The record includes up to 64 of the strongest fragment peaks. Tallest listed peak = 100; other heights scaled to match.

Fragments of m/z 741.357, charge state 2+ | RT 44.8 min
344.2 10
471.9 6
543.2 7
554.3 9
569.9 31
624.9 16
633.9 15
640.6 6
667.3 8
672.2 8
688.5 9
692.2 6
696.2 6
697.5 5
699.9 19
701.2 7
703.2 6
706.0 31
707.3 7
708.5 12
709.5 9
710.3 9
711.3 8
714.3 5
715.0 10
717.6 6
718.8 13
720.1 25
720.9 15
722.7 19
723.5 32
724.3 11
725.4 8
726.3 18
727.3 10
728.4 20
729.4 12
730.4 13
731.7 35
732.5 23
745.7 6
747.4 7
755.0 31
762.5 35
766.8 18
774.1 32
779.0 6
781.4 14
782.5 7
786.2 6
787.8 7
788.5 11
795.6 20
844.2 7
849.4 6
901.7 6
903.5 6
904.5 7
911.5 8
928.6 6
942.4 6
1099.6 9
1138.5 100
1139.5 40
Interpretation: (cam)-TGQPM(ox)INLYTDR
ID confidence: 0.35
Matched peaks:
344.2	b3
554.3	y4
569.9	y9(2+)
633.9	y10(2+)
667.3	y5
701.2	b6
781.4	y6
782.5	y6 isotope
911.5	b8-17
928.6	b8
1138.5	y9
1139.5	y9 isotope

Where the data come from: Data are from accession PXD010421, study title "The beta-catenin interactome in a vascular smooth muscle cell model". Sampled organism(s): Rattus norvegicus. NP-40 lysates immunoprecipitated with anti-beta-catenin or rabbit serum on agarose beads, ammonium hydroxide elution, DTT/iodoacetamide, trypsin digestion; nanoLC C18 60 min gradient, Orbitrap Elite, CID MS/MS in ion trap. Sample conditions: strain: A10 (ATCC CRL-1476); material: aortic vascular smooth muscle cells; medium: high glucose DMEM with 10% fetal bovine serum; treatment: rabbit serum control pull-down; extract: immunoprecipitate eluate. Proteolytic enzyme: trypsin. The spectra come from LTQ Orbitrap Elite, and fragmentation was by CID. Low-resolution MS/MS; allow 0.5 m/z on fragment masses.